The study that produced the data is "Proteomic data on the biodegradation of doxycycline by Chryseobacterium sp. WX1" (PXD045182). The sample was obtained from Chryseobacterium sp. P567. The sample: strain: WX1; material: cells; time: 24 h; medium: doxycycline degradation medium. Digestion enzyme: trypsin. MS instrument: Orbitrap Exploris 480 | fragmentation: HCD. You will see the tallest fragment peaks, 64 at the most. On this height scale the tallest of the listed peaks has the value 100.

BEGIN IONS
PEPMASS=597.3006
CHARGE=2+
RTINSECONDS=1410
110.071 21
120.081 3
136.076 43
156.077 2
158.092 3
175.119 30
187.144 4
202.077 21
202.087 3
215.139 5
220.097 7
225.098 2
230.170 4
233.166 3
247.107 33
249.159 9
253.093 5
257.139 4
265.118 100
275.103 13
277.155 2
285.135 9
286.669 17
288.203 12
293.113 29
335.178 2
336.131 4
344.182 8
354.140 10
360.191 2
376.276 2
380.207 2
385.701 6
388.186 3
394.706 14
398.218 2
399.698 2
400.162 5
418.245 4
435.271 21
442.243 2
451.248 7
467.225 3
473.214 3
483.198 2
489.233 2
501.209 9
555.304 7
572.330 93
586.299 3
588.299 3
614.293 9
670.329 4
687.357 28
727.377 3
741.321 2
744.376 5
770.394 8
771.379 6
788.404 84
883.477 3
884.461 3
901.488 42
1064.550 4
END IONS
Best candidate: EYITDHFIR
Assignment confidence: 99%
Modified residues: none
Chemical formula: C55H80N14O16
Theoretical neutral mass: 1192.5877 Da
Error: -0.9 ppm
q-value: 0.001
Neutral mass: 1192.587 Da
Order taken from the database: none
Ions assigned: {"175.119": "y1", "288.203": "y2", "435.271": "y3", "572.330": "y4", "286.669": "y4^2", "687.357": "y5", "344.182": "y5^2", "788.404": "y6", "394.706": "y6^2", "901.488": "y7", "451.248": "y7^2", "1064.550": "y8", "293.113": "b2", "158.092": "y1-NH3", "418.245": "y3-NH3", "555.304": "y4-NH3", "670.329": "y5-NH3", "335.178": "y5-H2O^2", "770.394": "y6-H2O", "771.379": "y6-NH3", "385.701": "y6-H2O^2", "883.477": "y7-H2O", "884.461": "y7-NH3", "442.243": "y7-H2O^2", "275.103": "b2-H2O", "388.186": "b3-H2O", "489.233": "b4-H2O", "741.321": "b6-H2O", "265.118": "a2", "588.299": "precursor-H2O^2", "187.144": "internal-IT-CO", "215.139": "internal-IT", "225.098": "internal-DH-CO", "249.159": "internal-YI-CO", "253.093": "internal-DH", "257.139": "internal-HF-CO", "277.155": "internal-YI", "285.135": "internal-HF", "336.131": "internal-TDH-H2O", "354.140": "internal-TDH", "398.218": "internal-HFI", "400.162": "internal-DHF", "467.225": "internal-ITDH", "501.209": "internal-TDHF", "110.071": "Imm-H", "120.081": "Imm-F", "136.076": "Imm-Y"}